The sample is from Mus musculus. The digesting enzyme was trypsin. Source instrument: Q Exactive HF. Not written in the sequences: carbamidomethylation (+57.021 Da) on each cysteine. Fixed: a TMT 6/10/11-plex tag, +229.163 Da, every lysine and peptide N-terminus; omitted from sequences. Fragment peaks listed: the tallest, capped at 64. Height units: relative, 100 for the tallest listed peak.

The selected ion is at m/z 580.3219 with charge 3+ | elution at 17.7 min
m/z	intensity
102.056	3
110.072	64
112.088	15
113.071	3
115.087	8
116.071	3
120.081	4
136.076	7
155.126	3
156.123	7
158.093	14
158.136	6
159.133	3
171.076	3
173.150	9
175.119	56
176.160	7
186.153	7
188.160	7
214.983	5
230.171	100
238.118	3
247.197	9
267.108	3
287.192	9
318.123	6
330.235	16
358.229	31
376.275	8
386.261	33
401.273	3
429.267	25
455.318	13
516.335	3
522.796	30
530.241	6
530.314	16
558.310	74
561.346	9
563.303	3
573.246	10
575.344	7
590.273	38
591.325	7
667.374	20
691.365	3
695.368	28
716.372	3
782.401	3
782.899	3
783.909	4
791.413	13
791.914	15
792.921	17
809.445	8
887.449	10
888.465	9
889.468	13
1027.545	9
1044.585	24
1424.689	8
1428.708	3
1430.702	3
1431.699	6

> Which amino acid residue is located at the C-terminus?
R, arginine.

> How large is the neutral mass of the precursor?
1737.944 Da, where the mass equals 3 times (m/z − 1.00728).

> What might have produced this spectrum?
QAEHPKPSACR
Confidence: very high

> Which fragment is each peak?
cleaved tag = 230.171; b3 = 558.310; immonium H = 110.072; y1 = 175.119; y5 = 590.273; b1 = 358.229; y7 2+ = 522.796; b4 = 695.368; b2 = 429.267; y7 = 1044.585; a4 = 667.374; a3 = 530.314; a1 = 330.235; immonium R-NH3 = 112.088; y1-NH3 = 158.093; internal-PK = 455.318; y5-NH3 = 573.246; y8 2+ = 591.325; b6 2+ = 575.344; y2-NH3 = 318.123; internal-EH = 267.108; y10 2+ = 691.365; a2 = 401.273; immonium E = 102.056

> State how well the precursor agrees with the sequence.
m/z calculated: 580.3189. Resulting error: +5.1 ppm.

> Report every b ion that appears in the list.
b1, b2, b3, b4 and b6.

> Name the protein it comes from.
Cyclin-dependent kinase inhibitor 1B (Cdkn1b, P46414), residues 20 to 30.